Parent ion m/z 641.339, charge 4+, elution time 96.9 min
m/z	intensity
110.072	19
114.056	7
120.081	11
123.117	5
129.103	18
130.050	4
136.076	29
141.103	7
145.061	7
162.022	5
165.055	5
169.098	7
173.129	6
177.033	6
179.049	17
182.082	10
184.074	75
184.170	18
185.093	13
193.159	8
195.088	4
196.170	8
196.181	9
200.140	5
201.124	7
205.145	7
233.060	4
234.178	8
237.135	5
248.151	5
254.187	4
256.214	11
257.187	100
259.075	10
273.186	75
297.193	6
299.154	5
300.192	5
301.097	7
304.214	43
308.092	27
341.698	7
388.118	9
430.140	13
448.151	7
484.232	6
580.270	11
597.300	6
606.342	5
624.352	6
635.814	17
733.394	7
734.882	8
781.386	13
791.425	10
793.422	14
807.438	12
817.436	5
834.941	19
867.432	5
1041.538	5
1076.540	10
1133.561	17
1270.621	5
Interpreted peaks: 136.076 -> Y immonium, 110.072 -> H immonium, 834.941 -> y15 2+, 635.814 -> y11 2+, 1133.561 -> y10, 793.422 -> y22 3+, 185.093 -> b2, 781.386 -> b8, 807.438 -> y6, 1076.540 -> y9, 182.082 -> y1, 791.425 -> y14 2+, 734.882 -> y13 2+, 114.056 -> b1, 597.300 -> int PAKGEN, 297.193 -> int PAK, 300.192 -> int SLV, 1270.621 -> y11, 1041.538 -> y19 2+
Candidates, best first:
  (ac)-AAPAKGENLSLVVHGPGDIRLENY (confidence 99%)
Modifications: acetylation on the N-terminus | Elemental formula: C113H180N32O36 | Calculated mass: 2561.3238 Da | Explained intensity: 27% | Bonds covered: 12 of 23 | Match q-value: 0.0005 | From protein: Sorbitol dehydrogenase (Sord, Q64442) | Position in protein: 2-25 | Organism: Mus musculus | Measured neutral mass: 2561.327 Da | Stretches of unproven order: P3-K5, G6-N8, P16-D18, I19-N23

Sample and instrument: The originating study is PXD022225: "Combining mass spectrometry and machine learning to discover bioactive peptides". The origin of the sample is Mus musculus. The sample: material: liver; strain: C57BL/KS; genotype: Lepr db/+; health: lean control; time: age 15 weeks. Undigested sample; no protease applied. Note that fragmentation was by HCD.